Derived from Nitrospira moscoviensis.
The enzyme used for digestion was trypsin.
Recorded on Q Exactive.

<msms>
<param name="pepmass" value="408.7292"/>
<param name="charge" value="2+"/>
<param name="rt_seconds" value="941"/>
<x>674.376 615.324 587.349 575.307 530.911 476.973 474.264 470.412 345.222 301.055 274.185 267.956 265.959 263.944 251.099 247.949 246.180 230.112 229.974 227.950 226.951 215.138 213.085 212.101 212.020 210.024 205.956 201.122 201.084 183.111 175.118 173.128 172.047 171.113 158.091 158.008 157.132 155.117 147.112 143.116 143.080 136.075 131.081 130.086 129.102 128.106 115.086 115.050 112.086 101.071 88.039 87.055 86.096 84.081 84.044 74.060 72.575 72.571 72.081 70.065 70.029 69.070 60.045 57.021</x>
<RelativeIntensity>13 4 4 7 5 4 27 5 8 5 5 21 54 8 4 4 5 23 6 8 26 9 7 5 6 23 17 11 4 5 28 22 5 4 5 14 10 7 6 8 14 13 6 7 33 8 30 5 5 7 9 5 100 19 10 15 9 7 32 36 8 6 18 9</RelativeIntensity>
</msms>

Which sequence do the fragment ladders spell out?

The uncharged mass of the precursor at m/z 408.7292 (2+) is 815.444 Da.

y series | from C-terminus | start H2O + H+ (19.018):
y1 175.118: +156.100 = R
y2 274.185: +99.067 = V
y3 345.222: +71.037 = A
y4 474.264: +129.042 = E
y5 587.349: +113.085 = L/I
y6 674.376: +87.027 = S
Remainder from the last y ion to MH+: 142.08 = maybe A + A

b ions in order from the N-terminus, measured from a proton (1.007):
b2 143.080: +142.073 = maybe A + A
b3 230.112: +87.032 = S

Together the steps give <gap 142.073>SLEAVR, with each open stretch written as its mass. I and L are not distinguished.

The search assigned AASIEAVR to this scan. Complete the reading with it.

142.073 Da is AA, whose residues add up to 142.074.
The peptide's calculated mass is 815.450 Da.

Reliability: 99%
Peaks accounted for: y1 (175.118), y2 (274.185), y3 (345.222), y4 (474.264), y5 (587.349), y6 (674.376), b2 (143.080), b3 (230.112), y1-NH3 (158.091), b3-H2O (212.101), a2 (115.086), immonium S (60.045), immonium V (72.081), immonium E-H2O (84.044), immonium L/I (86.096), immonium R-NH3 (112.086)